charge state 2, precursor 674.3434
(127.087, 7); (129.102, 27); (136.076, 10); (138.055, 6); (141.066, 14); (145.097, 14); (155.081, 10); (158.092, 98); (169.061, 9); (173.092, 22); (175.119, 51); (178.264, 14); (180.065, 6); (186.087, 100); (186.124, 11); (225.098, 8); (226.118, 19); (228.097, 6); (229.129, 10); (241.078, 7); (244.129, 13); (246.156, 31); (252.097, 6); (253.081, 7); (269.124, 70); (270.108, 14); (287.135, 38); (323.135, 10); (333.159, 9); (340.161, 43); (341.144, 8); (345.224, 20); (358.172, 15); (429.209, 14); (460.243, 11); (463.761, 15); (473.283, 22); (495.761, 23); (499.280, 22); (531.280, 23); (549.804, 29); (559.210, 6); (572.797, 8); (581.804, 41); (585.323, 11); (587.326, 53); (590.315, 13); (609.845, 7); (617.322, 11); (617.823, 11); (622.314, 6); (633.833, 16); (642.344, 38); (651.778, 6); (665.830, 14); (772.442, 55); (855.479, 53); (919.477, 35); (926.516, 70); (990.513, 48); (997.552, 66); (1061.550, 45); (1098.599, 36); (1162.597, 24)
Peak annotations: internal AT-CO = 145.097, internal AT-H2O = 155.081, a_2 = 158.092, b_2-NH3 = 169.061, internal AT = 173.092, y_1 = 175.119, b_2 = 186.087, internal ATA-H2O = 226.118, y_2-NH3 = 229.129, internal ATA = 244.129, y_2 = 246.156, b_3-H2O = 269.124, b_3-NH3 = 270.108, b_3 = 287.135, internal M(+15.99)K(+57.02) = 333.159, b_4-H2O = 340.161, b_4-NH3 = 341.144, y_3 = 345.224, b_4 = 358.172, b_5 = 429.209, y_7^2 = 460.243, y_8-CH4SO^2 = 463.761, y_4 = 473.283, y_8^2 = 495.761, y_9-CH4SO^2 = 499.280, y_9^2 = 531.280, y_10-CH4SO^2 = 549.804, y_10-H2O^2 = 572.797, y_10^2 = 581.804, y_11-CH4SO^2 = 585.323, y_5 = 587.326, y_11^2 = 617.322, y_11^2 13C = 617.823, p-CH4SO^2 = 642.344, p-NH3^2 = 665.830, y_6 = 772.442, y_7-CH4SO = 855.479, y_7 = 919.477, y_8-CH4SO = 926.516, y_8 = 990.513, y_9-CH4SO = 997.552, y_9 = 1061.550, y_10-CH4SO = 1098.599, y_10 = 1162.597
Peptide matches:
1. NATAAM(+15.99)K(+57.02)NQVAR, probability 90%
PTMs: oxidation on M6 and carbamidomethylation on K7 | Precursor mass error: -0.2 ppm | Taxon: Homo sapiens | Precursor neutral mass: 1346.672 Da

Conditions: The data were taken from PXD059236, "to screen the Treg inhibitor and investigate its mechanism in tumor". The material is from Homo sapiens. The study repurposes the cardiac glycoside Lanatoside C (Lac) as an inhibitor of the FOXP3/RUNX1 complex in regulatory T cells. Lac causes proteasomal degradation of RUNX1. To find the E3 ligase responsible, HEK293T cells expressing tagged RUNX1 were treated with MG132 and Lac, and RUNX1 immunoprecipitates (with IgG control) were analysed by IP-MS in three biological replicates. 293T-RUNX1-Clu-Myc cells pretreated with MG132 (5 µM, 1 h), then Lac for 6 h; anti-RUNX1 or IgG immunoprecipitation, SDS-PAGE with silver staining, gel strips cut into 2 mm slices, in-gel digestion; Orbitrap Fusion Lumos LC-MS/MS. The sample: strain: HEK293T expressing RUNX1-Clu-Myc; genotype: overexpression of RUNX1-Clu-Myc; treatment: MG132 then Lanatoside C; dose: MG132 5 µM; time: MG132 1 h, then Lanatoside C 6 h. The proteins had been digested by trypsin. The peptide ions were fragmented by HCD; the mass spectrometer was Orbitrap Fusion Lumos.